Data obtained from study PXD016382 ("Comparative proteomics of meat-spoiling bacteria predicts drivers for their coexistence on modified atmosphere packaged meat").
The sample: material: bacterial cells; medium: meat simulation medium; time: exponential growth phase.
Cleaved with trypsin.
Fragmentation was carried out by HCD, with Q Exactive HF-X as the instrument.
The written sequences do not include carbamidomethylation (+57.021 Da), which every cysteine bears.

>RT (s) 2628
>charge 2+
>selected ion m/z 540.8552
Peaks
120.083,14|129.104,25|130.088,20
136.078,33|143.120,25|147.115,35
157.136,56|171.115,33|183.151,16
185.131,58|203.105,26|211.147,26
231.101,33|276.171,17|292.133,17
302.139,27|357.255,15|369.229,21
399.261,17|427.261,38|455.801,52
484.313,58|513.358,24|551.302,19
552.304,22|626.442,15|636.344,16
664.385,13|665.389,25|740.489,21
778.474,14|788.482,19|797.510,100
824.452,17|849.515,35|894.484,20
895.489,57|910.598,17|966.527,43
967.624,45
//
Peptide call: LGLGNIRPLK - almost certain, 99%
Modifications: none | Calculated mass: 1079.6815 Da | Precursor mass error: +13.3 ppm | Explained intensity: 42% | Bonds covered: 8 of 9
Peak labels: 147.115 is y1+, 357.255 is y3+, 513.358 is y4+, 626.442 is y5+, 740.489 is y6+, 797.510 is y7+, 399.261 is y7++, 910.598 is y8+, 455.801 is y8++, 967.624 is y9+, 484.313 is y9++, 171.115 is b2+, 129.104 is y1-H2O+, 130.088 is y1-NH3+, 143.120 is a2+